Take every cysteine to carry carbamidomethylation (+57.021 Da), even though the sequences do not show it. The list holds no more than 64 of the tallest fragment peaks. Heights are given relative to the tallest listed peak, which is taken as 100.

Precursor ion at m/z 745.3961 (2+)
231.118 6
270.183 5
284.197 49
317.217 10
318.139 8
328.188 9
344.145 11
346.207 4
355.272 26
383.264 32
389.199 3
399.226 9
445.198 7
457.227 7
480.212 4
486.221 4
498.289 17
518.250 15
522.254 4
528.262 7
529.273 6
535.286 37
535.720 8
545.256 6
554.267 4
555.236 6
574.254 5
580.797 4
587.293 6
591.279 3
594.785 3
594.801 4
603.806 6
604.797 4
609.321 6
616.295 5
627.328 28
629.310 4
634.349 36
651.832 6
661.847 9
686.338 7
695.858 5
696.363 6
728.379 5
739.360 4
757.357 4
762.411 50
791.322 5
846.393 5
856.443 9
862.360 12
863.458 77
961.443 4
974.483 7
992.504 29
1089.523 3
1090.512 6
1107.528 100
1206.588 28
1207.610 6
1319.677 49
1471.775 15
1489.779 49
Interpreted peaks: 317.217 -> y3 | 535.286 -> y4 | 634.349 -> y5 | 762.411 -> y6 | 863.458 -> y7 | 992.504 -> y8 | 1107.528 -> y9 | 554.267 -> y9++ | 1206.588 -> y10 | 603.806 -> y10++ | 1319.677 -> y11 | 695.858 -> y12++ | 284.197 -> b3 | 383.264 -> b4 | 498.289 -> b5 | 627.328 -> b6 | 728.379 -> b7 | 856.443 -> b8 | 974.483 -> y8-H2O | 1089.523 -> y9-H2O | 1090.512 -> y9-NH3 | 545.256 -> y9-H2O++ | 594.801 -> y10-H2O++ | 651.832 -> y11-NH3++ | 609.321 -> b6-H2O | 1489.779 -> precursor | 328.188 -> int LVD | 344.145 -> int VDE | 457.227 -> int LVDE | 696.363 -> y12++ isotope
Plausible peptides:
1. VALVDETQVW[+31.9898]AVK (very likely, 90%)
Modifications: dioxidation on W10
Theoretical neutral mass: 1488.7824 Da
Backbone bonds with an ion: 10 of 12
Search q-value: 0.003
Measured neutral mass: 1488.778 Da
Stretches of unproven order: A11-K13

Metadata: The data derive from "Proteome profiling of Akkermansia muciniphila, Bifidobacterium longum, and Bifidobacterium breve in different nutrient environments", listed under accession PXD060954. The biological source of the sample is Akkermansia muciniphila ATCC BAA-835. Sample details: strain: ATCC BAA-835; treatment: monoculture; medium: BHI base medium; material: cell pellet; time: 24 h. Protein digestion was performed with trypsin. Run on timsTOF Pro.